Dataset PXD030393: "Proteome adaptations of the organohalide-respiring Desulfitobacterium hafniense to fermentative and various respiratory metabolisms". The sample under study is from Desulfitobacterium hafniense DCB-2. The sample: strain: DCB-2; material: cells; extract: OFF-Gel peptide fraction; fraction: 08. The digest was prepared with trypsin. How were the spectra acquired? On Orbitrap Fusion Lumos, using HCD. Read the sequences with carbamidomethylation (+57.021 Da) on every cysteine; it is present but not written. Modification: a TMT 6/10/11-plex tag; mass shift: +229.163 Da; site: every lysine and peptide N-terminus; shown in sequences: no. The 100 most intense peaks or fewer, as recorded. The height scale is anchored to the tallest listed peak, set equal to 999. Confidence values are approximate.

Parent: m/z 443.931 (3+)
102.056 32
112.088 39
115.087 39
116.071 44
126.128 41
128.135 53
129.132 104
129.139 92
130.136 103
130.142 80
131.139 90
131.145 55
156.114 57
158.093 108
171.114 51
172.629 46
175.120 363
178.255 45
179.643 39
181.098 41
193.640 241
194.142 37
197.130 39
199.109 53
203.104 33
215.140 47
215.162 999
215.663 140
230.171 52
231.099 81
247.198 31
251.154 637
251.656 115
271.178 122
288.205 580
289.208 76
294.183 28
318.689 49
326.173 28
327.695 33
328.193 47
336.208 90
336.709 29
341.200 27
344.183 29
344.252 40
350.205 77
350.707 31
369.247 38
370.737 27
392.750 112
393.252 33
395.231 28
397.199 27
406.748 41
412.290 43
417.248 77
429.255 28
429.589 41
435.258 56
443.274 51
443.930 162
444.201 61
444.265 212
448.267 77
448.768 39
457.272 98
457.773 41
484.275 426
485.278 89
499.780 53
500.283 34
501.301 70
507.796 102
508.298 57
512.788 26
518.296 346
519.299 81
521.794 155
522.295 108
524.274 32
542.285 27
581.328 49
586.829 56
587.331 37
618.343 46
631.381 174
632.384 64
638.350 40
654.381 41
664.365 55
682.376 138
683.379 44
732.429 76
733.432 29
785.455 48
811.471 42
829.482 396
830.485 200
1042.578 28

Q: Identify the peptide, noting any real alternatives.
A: RDPTITEIR (confidence 99%)

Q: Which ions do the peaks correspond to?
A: 251.154 = b2(2+), 288.205 = y2, 484.275 = b2-17, 829.482 = y7, 175.120 = y1, 518.296 = y4, 193.640 = b1(2+), 444.265 = precursor(3+) isotope, 830.485 = y7 isotope, 631.381 = y5, 443.930 = precursor(3+), 521.794 = b7(2+), 682.376 = b4-17, 271.178 = y2-17, 251.656 = b2(2+) isotope, 522.295 = b7(2+) isotope, 158.093 = y1-17, 129.132 = tag reporter, 130.136 = tag reporter, 457.272 = b6(2+), 129.139 = tag reporter, 131.139 = tag reporter, 485.278 = b2-17 isotope, 519.299 = y4 isotope, 231.099 = int. TE, 130.142 = tag reporter, 350.205 = b4(2+), 448.267 = b6-18(2+), 417.248 = y3, 732.429 = y6, 289.208 = y2 isotope, 501.301 = b2, 632.384 = y5 isotope, 131.145 = tag reporter, 199.109 = int. PT, 128.135 = tag reporter, 230.171 = intact tag, 171.114 = int. PT-28, 581.328 = b3-17, 215.140 = int. TI, 683.379 = b4-17 isotope, 811.471 = y7-18, 406.748 = b5(2+), 126.128 = tag reporter, 457.773 = b6(2+) isotope, 181.098 = int. PT-18, 112.088 = imm(R-17), 197.130 = int. TI-18, 448.768 = b6-18(2+) isotope, 194.142 = b1(2+) isotope, 500.283 = y4-18, 203.104 = int. TE-28, 102.056 = imm(E), 350.707 = b4(2+) isotope, 344.183 = int. ITE, 733.432 = y6 isotope, 326.173 = int. ITE-18, 1042.578 = b7, 341.200 = b4-18(2+), 542.285 = int. PTITE, 512.788 = b7-18(2+)

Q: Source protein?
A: Phosphoribosylformylglycinamidine synthase (Dhaf_1471, B8FNZ8), residues 211 to 219.

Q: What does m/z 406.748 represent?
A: The identity of the m/z 406.748 peak is b5(2+): the first 5 residues (RDPTI), charge 2+.